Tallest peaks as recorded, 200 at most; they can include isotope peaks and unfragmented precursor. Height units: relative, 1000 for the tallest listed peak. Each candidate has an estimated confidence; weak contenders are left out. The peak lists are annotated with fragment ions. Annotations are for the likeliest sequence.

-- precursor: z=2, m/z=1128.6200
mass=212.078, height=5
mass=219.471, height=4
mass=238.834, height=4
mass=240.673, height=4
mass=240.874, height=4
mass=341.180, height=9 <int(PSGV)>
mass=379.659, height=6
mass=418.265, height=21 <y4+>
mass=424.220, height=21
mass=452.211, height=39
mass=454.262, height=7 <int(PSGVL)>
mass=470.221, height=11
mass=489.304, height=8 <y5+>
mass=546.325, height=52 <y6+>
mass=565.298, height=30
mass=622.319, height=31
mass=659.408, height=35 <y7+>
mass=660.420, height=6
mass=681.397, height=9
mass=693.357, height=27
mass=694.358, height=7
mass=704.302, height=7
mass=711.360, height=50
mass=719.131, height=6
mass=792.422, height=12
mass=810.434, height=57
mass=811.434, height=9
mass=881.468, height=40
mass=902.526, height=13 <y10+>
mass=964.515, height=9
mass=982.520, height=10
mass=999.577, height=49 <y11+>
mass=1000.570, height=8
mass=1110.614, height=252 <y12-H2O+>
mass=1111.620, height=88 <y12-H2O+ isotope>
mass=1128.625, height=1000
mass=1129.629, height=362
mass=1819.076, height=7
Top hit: (carb)-PATSILEYPIEPSGVLGAVATK (prob. 0.90)
Theoretical neutral mass: 2255.2049 Da; Protein match: KH domain-containing RNA-binding protein QKI (QKI, Q96PU8); Residues: 296-317; Protein's organism: Homo sapiens; Order taken from the database: P1-E11, S13-V15, V19-K22

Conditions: Sample origin: Homo sapiens. Fragmented using HCD.